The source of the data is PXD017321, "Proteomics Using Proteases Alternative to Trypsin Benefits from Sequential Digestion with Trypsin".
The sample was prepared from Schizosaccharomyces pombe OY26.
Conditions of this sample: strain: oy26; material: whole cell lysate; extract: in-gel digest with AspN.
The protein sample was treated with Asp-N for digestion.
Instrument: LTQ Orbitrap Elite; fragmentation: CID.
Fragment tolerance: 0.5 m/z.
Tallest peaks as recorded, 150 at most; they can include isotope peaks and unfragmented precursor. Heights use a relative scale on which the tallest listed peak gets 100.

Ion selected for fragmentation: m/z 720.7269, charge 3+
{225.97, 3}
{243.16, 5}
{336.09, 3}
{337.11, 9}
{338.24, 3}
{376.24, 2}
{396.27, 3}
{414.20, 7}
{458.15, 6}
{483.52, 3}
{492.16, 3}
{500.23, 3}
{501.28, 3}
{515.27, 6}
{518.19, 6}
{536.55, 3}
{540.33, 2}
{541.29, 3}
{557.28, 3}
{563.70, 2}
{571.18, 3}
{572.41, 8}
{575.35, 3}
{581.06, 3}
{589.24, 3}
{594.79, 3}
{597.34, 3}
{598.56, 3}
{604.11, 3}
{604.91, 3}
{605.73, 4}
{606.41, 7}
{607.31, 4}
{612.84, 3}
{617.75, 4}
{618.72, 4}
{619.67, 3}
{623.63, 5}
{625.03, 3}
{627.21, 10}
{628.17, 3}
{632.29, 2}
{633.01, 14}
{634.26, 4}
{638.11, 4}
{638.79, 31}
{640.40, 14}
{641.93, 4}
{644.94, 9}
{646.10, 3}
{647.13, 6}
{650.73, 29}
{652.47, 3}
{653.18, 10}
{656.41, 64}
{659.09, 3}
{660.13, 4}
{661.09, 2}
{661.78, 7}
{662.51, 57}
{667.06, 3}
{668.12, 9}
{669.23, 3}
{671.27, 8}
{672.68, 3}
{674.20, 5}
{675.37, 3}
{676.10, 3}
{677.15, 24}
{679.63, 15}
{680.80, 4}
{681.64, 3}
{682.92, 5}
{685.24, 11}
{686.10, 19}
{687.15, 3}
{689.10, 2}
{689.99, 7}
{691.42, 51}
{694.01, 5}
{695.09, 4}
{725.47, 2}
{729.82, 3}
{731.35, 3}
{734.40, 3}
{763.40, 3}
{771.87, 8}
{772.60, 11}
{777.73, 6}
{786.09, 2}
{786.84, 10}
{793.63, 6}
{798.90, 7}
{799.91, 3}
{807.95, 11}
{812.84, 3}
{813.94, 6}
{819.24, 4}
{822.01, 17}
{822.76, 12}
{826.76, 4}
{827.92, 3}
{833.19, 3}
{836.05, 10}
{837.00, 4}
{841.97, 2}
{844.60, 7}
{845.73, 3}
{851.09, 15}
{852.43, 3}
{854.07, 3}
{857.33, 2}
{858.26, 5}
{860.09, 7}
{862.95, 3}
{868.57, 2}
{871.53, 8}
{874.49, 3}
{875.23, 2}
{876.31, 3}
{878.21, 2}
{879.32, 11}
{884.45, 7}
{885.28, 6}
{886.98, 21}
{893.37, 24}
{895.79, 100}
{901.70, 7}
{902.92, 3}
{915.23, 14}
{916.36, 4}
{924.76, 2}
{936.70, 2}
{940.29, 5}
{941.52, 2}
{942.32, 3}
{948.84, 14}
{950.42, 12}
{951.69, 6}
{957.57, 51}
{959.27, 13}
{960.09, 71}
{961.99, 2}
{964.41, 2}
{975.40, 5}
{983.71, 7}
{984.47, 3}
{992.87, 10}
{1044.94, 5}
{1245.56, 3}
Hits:
* NQKFANRGTVEAIRQAKASA (confident)
Modifications: none; Chemical formula: C91H154N32O29; Theoretical neutral mass: 2159.1559 Da; Precursor mass error: +1.4 ppm; Bonds covered: 11 of 19; Species: Schizosaccharomyces pombe; Precursor neutral mass: 2159.159 Da; Specificity: one end was not made by the enzyme
Assigned peaks:
  376.24 y4
  575.35 y6
  731.35 y7
  786.84 y15 2+
  822.01 y16 2+
  895.79 y17 2+
  640.40 y18 3+
  243.16 b2
  518.19 b4
  589.24 b5
  1245.56 b11
  893.37 b16 2+
  638.79 b17 3+
  992.87 b18 2+
  662.51 b18 3+
  691.42 b19 3+
  685.24 b6-H2O or b19-H2O 3+
  886.98 y17-NH3 2+ or y17-H2O 2+